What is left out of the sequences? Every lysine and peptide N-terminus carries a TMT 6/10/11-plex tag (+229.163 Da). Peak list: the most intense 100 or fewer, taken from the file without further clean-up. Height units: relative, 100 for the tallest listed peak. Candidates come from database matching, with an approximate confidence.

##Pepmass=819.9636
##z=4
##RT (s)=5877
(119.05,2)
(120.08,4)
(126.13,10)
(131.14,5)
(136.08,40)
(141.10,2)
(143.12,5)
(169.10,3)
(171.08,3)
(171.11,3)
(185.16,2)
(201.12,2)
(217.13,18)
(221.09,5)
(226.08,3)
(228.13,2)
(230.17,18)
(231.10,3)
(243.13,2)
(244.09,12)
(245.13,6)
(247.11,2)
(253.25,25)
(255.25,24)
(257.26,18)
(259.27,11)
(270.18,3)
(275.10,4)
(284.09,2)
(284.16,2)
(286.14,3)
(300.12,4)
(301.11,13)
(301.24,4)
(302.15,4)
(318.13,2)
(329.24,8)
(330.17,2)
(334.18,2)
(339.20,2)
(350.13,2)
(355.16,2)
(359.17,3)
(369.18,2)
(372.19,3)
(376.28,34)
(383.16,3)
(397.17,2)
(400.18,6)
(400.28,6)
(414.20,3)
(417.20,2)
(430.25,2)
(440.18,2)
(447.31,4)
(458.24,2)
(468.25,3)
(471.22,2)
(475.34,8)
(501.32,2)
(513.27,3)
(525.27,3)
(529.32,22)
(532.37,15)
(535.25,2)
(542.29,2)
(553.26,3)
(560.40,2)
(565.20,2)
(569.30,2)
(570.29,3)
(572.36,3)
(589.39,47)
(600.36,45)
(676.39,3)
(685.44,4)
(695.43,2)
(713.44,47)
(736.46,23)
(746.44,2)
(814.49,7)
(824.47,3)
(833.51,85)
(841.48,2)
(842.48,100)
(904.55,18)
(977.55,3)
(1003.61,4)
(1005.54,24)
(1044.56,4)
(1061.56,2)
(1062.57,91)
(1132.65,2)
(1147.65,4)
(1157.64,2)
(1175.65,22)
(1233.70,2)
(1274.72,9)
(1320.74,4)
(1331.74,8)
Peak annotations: {"120.08": "immonium F", "126.13": "tag reporter", "131.14": "tag reporter", "136.08": "immonium Y", "141.10": "int(AP-CO)", "143.12": "int(GL-CO)", "169.10": "int(AP)", "171.11": "int(GL)", "201.12": "int(IS)", "217.13": "int(PF-CO)", "221.09": "int(YG)", "226.08": "int(NE-H2O)", "228.13": "int(IN)", "230.17": "intact tag", "231.10": "int(TE)", "243.13": "int(LE)", "244.09": "int(NE)", "245.13": "int(PF)", "270.18": "int(GLV)", "286.14": "int(EGV)", "300.12": "int(STE-H2O)", "301.11": "int(NEG)", "301.24": "a(1)", "302.15": "int(PFG)", "318.13": "int(STE)", "329.24": "b(1)", "330.17": "int(TEV)", "334.18": "int(YGL)", "350.13": "int(EYG)", "359.17": "int(PFGG)", "376.28": "y(1)", "400.18": "int(NEGV)", "400.28": "b(2)", "414.20": "int(GINE)", "417.20": "int(STEV)", "458.24": "int(PFGGV)", "475.34": "y(2)", "501.32": "a(3)", "529.32": "b(3)", "532.37": "y(3)", "572.36": "y(4)-NH3", "589.39": "y(4)", "600.36": "b(4)", "685.44": "a(5)", "695.43": "b(5)-H2O", "713.44": "b(5)", "736.46": "y(5)", "814.49": "a(6)", "824.47": "b(6)-H2O", "833.51": "y(6)", "842.48": "b(6)", "904.55": "y(7)", "977.55": "a(7)", "1003.61": "y(8)", "1005.54": "b(7)", "1044.56": "b(8)-H2O", "1062.57": "b(8)", "1132.65": "y(9)", "1147.65": "a(9)", "1157.64": "b(9)-H2O", "1175.65": "b(9)", "1233.70": "y(10)", "1274.72": "b(10)", "1320.74": "y(11)", "1331.74": "b(11)"}
Possible peptides:
  VAEALEYGLVGINEGVISTEVAPFGGVK 99%
Modified residues: only the fixed ones
Error: +5.9 ppm
Bonds covered: 22 of 27
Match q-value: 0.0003
Protein match: Succinate-semialdehyde dehydrogenase (KIW84_010327, A0A9D4YJN2)
Residues: 518-545

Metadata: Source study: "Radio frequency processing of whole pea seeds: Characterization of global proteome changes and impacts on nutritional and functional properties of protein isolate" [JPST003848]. This sample is of Lathyrus oleraceus subsp. oleraceus origin. Conditions of this sample: material: seed protein isolate. Digested with trypsin. The instrument in this experiment was Q Exactive.